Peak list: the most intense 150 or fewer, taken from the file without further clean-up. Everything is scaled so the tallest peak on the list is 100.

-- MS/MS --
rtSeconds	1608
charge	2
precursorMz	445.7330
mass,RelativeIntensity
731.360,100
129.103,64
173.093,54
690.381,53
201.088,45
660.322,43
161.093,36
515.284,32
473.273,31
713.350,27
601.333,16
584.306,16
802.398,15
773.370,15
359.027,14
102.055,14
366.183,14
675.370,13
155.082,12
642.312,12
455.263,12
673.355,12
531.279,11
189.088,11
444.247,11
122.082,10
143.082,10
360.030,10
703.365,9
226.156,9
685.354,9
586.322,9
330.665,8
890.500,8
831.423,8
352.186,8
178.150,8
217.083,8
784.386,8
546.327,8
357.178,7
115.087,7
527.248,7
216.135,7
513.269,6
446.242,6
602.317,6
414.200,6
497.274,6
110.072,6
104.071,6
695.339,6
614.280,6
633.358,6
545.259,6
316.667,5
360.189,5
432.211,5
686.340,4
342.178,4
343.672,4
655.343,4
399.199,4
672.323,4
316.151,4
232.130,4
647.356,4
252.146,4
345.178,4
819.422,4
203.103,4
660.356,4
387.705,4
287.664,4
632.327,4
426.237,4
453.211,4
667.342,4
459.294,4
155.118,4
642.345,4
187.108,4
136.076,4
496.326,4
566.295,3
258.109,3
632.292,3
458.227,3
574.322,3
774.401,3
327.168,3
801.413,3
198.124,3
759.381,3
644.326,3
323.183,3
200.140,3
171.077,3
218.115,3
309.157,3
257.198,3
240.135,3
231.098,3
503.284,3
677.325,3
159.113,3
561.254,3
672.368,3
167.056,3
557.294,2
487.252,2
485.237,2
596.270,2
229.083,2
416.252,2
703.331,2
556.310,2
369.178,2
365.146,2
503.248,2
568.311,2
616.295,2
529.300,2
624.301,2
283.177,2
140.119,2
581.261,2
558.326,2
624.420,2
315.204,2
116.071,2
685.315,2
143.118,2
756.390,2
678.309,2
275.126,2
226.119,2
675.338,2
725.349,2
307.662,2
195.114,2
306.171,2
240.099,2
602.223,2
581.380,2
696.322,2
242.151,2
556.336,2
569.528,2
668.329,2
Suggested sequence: AEGSSKIQA
Reliability: 0.99
Error: +1.1 ppm | Intensity explained: 21% | Backbone bonds with an ion: 7 of 8 | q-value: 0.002 | Source protein: ELL-associated factor 1 (EAF1, Q96JC9) | Residues: 113-121 | Organism: Homo sapiens
Labelled peaks:
102.055,immonium E
173.093,a2
201.088,b2
218.115,y2
240.099,b3-H2O
258.109,b3
360.189,GSSK internal
416.252,SSKI internal
459.294,y4
529.300,y5-NH3
546.327,y5
633.358,y6
655.343,b7-H2O
672.368,y7-H2O
673.355,b7
690.381,y7
784.386,b8-NH3
801.413,b8
802.398,y8-NH3
819.422,y8

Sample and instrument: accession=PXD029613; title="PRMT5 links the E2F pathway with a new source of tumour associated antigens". Biological source: Homo sapiens. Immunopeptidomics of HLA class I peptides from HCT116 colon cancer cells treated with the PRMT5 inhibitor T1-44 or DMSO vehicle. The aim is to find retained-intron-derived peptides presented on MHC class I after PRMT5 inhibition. Recorded for this sample: strain: HCT116; material: colon cancer cells. Measurement was carried out with no protease digestion. MS/MS acquired on Orbitrap Fusion Lumos.